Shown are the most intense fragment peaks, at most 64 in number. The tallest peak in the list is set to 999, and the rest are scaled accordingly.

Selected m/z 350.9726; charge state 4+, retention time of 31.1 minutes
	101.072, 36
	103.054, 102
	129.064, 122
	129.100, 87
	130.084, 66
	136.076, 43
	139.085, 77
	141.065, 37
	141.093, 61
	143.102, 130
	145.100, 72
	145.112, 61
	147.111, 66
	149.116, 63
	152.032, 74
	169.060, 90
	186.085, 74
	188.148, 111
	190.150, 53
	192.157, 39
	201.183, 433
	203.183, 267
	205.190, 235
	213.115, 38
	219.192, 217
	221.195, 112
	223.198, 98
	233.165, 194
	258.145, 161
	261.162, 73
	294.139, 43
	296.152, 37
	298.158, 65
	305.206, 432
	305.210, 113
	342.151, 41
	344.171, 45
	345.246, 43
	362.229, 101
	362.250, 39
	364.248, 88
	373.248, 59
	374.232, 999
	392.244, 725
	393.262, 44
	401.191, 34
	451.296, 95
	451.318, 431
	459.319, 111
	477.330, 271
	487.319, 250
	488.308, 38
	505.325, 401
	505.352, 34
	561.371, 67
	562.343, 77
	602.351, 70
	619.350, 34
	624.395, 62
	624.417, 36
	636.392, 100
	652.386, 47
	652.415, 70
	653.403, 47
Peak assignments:
y1 +K(+304.21)	451.318
y3 +GQ	636.392
b1 +(+304.21)-S	392.244
b2 +L	505.325
b3 +F	652.386
y2-NH3	562.343
b2-H2O	487.319
a1	364.248
a2	477.330
a3	624.395
imm Q	101.072
tag ion	305.210
Assignment: (+304.21)-SLFLGQK(+304.21) - very high
Mods: an iTRAQ 8-plex tag on the N-terminus and an iTRAQ 8-plex tag on K7
Theoretical neutral mass: 1399.8649 Da
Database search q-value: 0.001
Protein match: Macro domain-containing protein (MACROH2A1, A0ABI7XP10)
Protein positions: 198-204
Observed mass: 1399.861 Da
Order not shown by the fragments: G5-Q6

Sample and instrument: Derived from Felis catus. Sample conditions: time: 7 days post-infection. Protein digestion was performed with trypsin. The mass spectrometer was TripleTOF 5600.